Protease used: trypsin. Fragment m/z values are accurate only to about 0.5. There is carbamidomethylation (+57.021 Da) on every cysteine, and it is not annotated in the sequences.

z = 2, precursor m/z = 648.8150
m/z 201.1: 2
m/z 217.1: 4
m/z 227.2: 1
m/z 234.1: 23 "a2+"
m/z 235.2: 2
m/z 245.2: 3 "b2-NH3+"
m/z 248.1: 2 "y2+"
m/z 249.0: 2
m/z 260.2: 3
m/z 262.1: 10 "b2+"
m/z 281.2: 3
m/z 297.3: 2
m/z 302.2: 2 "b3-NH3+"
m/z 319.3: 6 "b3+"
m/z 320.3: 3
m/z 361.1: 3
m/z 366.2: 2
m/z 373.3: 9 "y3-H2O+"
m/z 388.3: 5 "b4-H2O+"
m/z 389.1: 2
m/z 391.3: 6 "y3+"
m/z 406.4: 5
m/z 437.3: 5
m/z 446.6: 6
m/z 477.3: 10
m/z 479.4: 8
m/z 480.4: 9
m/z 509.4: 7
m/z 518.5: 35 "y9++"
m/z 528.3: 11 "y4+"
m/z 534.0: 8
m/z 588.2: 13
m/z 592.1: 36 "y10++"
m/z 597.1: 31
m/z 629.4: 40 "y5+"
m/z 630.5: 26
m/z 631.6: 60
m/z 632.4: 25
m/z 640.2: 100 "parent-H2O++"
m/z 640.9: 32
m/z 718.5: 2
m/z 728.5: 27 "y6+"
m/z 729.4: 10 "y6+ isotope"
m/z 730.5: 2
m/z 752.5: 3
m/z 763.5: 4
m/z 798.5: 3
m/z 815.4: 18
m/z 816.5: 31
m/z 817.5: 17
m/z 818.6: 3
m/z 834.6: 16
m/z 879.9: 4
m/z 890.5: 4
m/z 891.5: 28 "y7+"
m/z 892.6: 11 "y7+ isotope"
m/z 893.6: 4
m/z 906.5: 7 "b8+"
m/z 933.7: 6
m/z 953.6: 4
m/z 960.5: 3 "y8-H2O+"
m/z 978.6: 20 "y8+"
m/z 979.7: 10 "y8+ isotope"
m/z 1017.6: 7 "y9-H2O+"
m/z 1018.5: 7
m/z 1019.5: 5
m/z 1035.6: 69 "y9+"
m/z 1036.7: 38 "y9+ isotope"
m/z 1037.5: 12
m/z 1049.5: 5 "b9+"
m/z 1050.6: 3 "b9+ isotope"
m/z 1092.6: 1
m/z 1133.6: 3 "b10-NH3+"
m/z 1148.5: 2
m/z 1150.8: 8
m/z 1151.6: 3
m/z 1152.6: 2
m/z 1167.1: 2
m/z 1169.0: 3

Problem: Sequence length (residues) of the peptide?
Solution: Peptide length = 11 residues.

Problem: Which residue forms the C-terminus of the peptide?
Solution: The residue is lysine (K).

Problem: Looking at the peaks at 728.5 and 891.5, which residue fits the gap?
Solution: Taking the difference yields 163.0, in agreement with tyrosine (Y), residue mass 163.1.

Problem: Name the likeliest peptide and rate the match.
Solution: NFGSYVTHE[Methyl]TK (confidence 0.90)

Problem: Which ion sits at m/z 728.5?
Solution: m/z 728.5 is y6+: the last 6 residues (VTHETK), charge 1+.

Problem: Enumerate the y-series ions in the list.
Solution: y2, y3, y4, y5, y6, y7, y8, y9 and y10.

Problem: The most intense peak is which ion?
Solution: The ion at m/z 640.2 is parent-H2O++, corresponding to the whole peptide after loss of water.